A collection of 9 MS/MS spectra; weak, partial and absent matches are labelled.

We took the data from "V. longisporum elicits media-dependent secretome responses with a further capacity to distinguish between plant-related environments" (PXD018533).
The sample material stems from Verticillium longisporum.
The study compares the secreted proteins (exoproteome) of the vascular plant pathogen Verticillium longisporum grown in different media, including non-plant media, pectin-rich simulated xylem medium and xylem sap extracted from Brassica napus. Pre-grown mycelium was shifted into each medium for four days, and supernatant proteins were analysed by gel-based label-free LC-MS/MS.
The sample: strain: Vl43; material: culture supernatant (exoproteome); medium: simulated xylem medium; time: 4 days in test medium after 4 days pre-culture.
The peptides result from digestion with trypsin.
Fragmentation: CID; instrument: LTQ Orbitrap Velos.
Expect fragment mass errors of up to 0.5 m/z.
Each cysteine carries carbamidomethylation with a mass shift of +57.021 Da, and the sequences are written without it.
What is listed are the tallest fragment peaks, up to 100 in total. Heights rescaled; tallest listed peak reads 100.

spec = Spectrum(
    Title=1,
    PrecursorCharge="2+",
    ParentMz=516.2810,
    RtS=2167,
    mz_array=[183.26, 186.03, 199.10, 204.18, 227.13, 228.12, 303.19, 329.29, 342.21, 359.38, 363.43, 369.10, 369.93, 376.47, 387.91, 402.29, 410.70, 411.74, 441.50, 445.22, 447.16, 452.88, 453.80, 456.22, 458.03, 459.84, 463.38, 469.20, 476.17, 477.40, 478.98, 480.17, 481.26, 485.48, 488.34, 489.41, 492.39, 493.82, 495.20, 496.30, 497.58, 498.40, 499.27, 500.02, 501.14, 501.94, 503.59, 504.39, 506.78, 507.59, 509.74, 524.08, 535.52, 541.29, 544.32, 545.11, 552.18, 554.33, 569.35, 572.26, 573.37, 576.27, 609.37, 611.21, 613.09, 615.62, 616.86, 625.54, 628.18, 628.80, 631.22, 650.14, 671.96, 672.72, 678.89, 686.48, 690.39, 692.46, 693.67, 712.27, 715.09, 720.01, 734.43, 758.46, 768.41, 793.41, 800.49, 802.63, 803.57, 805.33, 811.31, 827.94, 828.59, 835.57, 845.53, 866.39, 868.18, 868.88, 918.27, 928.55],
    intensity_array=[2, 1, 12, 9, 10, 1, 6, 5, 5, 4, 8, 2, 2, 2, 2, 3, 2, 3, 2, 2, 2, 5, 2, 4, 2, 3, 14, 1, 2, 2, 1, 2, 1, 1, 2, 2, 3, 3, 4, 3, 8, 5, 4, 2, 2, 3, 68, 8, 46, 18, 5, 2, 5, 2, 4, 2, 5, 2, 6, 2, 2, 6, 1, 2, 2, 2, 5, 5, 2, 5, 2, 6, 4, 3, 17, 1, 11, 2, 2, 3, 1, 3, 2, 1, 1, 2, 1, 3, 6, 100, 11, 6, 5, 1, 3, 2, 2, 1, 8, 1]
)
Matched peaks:
ion	m/z
y2	204.18
y3	303.19
y4	463.38
y5	576.27
y6	690.39
y7	805.33
b2	227.13
b3	342.21
b4	456.22
b5	569.35
b6-NH3	712.27
b7-NH3	811.31
a2	199.10
a5	541.29
precursor-H2O^2	506.78
Suggested sequence: LLDNLCVGK
Estimated probability: 99%
Other candidates: none found
PTMs: only the fixed ones
Intensity explained: 42%
Bonds covered: 6 of 8
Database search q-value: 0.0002

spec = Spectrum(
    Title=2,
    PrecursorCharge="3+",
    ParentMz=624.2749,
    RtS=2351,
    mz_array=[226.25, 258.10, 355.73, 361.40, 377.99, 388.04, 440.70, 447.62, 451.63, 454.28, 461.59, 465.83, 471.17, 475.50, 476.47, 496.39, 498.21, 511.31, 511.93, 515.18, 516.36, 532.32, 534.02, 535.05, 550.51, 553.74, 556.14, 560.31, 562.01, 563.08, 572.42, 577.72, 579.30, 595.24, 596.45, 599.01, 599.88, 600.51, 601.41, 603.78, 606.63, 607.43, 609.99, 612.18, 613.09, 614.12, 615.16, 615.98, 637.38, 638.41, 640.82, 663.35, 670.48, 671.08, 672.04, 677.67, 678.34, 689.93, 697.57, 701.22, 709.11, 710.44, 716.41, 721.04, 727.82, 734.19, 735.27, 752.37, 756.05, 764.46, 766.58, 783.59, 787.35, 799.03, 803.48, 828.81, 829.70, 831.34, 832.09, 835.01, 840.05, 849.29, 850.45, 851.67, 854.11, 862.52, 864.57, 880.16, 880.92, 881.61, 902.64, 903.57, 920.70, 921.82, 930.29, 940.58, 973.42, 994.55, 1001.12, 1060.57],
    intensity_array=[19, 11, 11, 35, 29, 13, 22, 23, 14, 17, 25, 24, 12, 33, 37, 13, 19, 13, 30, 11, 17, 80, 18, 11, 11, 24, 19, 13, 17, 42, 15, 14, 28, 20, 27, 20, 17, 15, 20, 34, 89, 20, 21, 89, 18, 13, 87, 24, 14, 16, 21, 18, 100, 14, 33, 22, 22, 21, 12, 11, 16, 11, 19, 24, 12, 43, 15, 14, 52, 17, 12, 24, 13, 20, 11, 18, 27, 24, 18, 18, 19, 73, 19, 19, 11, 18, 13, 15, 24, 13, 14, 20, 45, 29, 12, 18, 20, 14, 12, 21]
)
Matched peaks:
ion	m/z
y2	361.40
y3	475.50
y4	532.32
y6	734.19
y8	920.70
y9^2	496.39
b5	637.38
b8^2	476.47
b9^2	511.93
b12^2	670.48
b14^2	756.05
b7-H2O	862.52
y7 or b15^2	849.29
y6 13C	735.27
y8 13C	921.82
Suggested sequence: HWDVVNEAADDSGNWR
Estimated probability: 99%
Other candidates: none found
PTMs: none
Intensity explained: 26%
Bonds covered: 8 of 15
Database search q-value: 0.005

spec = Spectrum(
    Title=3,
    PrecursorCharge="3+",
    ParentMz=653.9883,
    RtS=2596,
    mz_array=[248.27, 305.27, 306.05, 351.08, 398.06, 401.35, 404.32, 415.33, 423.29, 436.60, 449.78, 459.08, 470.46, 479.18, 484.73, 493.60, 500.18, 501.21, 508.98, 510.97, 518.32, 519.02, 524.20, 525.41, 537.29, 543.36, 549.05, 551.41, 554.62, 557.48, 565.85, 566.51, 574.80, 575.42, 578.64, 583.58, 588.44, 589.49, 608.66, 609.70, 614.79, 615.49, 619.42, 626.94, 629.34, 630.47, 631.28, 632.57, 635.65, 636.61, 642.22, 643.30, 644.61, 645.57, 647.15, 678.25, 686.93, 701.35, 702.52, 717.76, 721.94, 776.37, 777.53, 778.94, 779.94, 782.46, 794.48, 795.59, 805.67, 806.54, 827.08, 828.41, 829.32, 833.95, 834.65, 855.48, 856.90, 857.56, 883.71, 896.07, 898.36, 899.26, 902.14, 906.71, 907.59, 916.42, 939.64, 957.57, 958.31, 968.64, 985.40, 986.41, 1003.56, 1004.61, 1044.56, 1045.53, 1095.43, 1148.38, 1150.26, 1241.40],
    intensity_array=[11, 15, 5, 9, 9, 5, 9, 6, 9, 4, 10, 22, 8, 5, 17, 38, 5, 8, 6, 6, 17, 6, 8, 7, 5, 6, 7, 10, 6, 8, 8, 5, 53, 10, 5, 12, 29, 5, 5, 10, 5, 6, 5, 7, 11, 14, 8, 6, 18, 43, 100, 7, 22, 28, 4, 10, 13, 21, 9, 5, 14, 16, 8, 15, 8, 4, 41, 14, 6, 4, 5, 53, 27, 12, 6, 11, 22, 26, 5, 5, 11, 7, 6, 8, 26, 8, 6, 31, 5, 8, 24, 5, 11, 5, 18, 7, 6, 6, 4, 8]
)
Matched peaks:
ion	m/z
y2	248.27
y3	305.27
y4	404.32
y5	518.32
y7	794.48
y7^2	398.06
y8	957.57
y9	1044.56
y10^2	566.51
y11^2	630.47
y12^2	686.93
b6	588.44
b7	701.35
b9	916.42
b9^2	459.08
b10	1003.56
b13^2	721.94
b15^2	828.41
b16^2	856.90
y6-H2O	629.34
y15-H2O^2	833.95
b9-H2O^2	449.78
b10-H2O^2	493.60
b11-H2O^2	574.80
y14^2 or b14^2	778.94
b6 13C	589.49
b7 13C	702.52
y7 13C	795.59
b10 13C	1004.61
y9 13C	1045.53
Suggested sequence: M(+15.99)GAQALIQSSYFENVGTK
Estimated probability: 99%
Other candidates: none found
PTMs: oxidation on M1
Intensity explained: 42%
Bonds covered: 10 of 17
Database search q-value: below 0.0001

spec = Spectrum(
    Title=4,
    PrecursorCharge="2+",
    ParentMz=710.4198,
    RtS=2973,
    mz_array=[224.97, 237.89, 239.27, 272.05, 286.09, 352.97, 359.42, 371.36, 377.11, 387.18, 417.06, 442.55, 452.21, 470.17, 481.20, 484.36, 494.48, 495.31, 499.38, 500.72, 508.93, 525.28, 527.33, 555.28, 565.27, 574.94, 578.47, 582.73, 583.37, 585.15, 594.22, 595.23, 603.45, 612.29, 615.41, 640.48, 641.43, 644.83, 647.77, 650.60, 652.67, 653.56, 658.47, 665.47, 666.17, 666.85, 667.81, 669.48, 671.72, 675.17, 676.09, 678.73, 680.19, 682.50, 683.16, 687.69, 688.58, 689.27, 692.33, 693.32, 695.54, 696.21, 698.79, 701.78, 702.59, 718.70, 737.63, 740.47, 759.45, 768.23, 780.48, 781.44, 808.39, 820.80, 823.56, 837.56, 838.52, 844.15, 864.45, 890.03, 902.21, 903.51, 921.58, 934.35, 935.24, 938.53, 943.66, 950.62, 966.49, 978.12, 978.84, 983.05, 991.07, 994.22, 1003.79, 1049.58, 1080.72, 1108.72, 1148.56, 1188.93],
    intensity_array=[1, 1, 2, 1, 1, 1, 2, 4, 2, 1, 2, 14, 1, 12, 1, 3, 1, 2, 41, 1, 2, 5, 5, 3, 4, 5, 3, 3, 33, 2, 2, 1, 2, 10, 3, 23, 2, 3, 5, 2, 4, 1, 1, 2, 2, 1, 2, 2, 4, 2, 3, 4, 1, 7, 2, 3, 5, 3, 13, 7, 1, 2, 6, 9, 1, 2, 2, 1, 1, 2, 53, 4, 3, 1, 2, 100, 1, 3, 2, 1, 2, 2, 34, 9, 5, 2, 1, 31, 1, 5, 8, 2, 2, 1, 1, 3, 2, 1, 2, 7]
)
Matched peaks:
ion	m/z
y4	442.55
y5	499.38
y6	612.29
y8	780.48
y9	837.56
y10	950.62
y11	1049.58
y12^2	574.94
b4	371.36
b5	470.17
b6	583.37
b7	640.48
b9	808.39
b10	921.58
b13	1188.93
y7-H2O	665.47
b6-H2O	565.27
a6	555.28
precursor-H2O^2	701.78
b7 13C	641.43
y8 13C	781.44
y9 13C	838.52
Suggested sequence: GVDVVLGPAIGPLGR
Estimated probability: 99%
Other candidates: none found
PTMs: none
Intensity explained: 66%
Bonds covered: 9 of 14
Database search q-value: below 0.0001

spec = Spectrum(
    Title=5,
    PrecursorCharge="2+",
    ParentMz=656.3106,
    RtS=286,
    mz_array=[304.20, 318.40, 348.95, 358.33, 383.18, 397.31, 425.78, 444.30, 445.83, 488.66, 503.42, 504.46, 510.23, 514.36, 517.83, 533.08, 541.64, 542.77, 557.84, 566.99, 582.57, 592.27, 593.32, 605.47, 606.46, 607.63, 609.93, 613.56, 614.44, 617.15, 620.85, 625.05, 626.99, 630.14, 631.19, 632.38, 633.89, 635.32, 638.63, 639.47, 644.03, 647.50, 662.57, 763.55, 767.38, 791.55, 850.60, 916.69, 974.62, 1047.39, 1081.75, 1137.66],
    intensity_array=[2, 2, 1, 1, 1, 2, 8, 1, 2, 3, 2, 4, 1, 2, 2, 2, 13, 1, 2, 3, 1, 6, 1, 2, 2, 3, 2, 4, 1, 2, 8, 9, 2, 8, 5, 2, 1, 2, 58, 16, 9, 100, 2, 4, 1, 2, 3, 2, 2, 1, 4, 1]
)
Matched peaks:
ion	m/z
y5	504.46
y7	662.57
y8	763.55
y9	850.60
y9^2	425.78
y12	1081.75
y12^2	541.64
precursor-H2O^2	647.50
Suggested sequence: ETSSGSTGTSGGKR
Estimated probability: 99%
Other candidates: none found
PTMs: none
Intensity explained: 42%
Bonds covered: 5 of 13
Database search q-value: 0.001

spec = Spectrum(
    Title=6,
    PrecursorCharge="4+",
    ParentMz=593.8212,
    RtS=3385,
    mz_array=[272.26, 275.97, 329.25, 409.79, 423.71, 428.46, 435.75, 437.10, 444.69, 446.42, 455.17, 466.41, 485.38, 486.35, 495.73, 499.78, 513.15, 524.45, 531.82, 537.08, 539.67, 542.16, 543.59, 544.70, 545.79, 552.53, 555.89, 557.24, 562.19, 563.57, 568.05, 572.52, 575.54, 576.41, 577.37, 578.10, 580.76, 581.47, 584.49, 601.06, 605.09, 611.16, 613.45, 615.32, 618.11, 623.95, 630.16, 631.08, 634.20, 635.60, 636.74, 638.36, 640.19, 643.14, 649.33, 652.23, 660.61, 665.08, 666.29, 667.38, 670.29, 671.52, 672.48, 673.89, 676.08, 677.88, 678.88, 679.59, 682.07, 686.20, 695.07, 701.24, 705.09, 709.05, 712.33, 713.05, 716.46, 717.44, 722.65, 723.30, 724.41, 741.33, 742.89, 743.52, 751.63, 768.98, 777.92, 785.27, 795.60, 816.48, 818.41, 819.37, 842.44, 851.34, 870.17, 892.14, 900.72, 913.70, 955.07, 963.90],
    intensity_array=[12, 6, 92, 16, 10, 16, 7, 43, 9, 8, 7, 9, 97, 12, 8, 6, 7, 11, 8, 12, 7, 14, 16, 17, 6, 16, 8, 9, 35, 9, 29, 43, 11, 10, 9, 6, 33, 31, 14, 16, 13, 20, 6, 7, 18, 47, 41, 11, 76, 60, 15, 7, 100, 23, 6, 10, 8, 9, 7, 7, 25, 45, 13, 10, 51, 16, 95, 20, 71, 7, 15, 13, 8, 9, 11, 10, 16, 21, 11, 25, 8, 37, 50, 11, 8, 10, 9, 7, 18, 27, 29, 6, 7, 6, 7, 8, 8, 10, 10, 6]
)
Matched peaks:
ion	m/z
y2	272.26
y3	329.25
y4	428.46
y5	485.38
y6	572.52
y7	671.52
y8	818.41
y12^2	635.60
y13^2	678.88
y14^2	742.89
y15^2	816.48
b4	455.17
b6	613.45
b8	741.33
b11^2	552.53
b12^2	601.06
b13^2	665.08
b15^2	777.92
y5 13C	486.35
y7 13C	672.48
y8 13C	819.37
Suggested sequence: EVLLSAGAFQSPQLLM(+15.99)VSGVGPR
Estimated probability: 50%
Other candidates: EVILSAGAFQSPQLLM(+15.99)VSGVGPR (50%)
Mass alone cannot separate the I and L versions.

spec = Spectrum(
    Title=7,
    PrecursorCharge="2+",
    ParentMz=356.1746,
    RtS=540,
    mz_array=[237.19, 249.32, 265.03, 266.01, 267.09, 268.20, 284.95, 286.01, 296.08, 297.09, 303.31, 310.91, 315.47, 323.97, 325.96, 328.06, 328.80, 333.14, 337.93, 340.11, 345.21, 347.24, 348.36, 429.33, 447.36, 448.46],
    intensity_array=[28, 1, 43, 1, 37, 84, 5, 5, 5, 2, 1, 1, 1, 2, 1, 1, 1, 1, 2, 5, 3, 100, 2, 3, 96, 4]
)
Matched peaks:
ion	m/z
y5	447.36
b2	265.03
y5-H2O	429.33
a2	237.19
precursor-H2O^2	347.24
y5 13C	448.46
Suggested sequence: TYSGGAR
Estimated probability: 55%
Other candidates: none found

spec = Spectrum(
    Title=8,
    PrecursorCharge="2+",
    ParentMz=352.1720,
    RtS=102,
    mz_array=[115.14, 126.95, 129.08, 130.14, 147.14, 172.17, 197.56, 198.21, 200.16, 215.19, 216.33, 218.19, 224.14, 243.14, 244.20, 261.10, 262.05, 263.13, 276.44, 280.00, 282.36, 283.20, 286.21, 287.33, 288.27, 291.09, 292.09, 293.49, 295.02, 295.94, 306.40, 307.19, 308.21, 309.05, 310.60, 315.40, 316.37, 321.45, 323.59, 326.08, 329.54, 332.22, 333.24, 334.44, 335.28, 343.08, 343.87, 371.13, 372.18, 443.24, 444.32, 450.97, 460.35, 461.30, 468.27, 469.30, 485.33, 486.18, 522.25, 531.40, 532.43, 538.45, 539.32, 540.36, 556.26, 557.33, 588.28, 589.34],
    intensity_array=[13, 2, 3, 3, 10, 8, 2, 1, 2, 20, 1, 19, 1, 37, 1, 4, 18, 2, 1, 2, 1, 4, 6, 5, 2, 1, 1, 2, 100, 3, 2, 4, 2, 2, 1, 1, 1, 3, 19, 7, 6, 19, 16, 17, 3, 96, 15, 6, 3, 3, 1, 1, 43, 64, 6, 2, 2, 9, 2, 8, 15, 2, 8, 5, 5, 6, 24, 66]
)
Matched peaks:
ion	m/z
y1	147.14
y2	218.19
y6	532.43
y7	589.34
y7^2	295.02
b2	172.17
b6	486.18
b7	557.33
y1-H2O	129.08
y1-NH3	130.14
b4-H2O	326.08
b6-H2O	468.27
b7-H2O	539.32
precursor-H2O^2	343.08
Suggested sequence: NGDGAAAK
Estimated probability: 99%
Other candidates: none found
PTMs: none
Intensity explained: 46%
Bonds covered: 4 of 7
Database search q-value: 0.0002

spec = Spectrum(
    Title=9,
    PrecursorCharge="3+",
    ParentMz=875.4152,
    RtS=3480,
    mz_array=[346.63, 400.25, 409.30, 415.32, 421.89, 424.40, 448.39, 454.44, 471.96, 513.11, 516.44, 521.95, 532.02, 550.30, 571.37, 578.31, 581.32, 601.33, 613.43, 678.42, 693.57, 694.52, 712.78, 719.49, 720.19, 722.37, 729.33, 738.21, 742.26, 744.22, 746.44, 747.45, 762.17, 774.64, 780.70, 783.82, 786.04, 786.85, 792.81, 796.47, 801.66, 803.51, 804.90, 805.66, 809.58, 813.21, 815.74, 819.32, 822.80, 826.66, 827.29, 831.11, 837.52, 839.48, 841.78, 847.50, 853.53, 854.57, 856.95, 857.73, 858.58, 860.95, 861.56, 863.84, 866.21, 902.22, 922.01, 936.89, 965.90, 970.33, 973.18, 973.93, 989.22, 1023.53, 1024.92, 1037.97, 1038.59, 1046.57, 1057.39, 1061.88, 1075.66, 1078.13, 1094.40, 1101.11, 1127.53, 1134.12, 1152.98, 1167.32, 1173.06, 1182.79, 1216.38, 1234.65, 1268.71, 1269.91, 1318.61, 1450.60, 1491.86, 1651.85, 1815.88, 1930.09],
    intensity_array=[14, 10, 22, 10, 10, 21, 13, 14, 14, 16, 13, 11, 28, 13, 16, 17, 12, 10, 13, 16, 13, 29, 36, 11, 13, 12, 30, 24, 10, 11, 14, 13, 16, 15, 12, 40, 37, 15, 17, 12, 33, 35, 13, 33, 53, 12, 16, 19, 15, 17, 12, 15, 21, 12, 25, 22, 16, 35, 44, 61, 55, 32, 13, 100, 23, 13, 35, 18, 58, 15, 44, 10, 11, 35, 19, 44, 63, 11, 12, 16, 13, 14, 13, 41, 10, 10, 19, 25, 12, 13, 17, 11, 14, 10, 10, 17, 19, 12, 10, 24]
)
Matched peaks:
ion	m/z
y8	973.18
y13^2	729.33
y15^2	801.66
y18^2	989.22
y19^2	1037.97
y20^2	1094.40
b8	1023.53
b10	1167.32
b19^2	1057.39
b20^2	1101.11
b4-H2O	532.02
Suggested sequence: YSWIPQTFSGQGDALLYDASYNK
Estimated probability: 90%
Other candidates: none found
PTMs: none
Intensity explained: 15%
Bonds covered: 8 of 22
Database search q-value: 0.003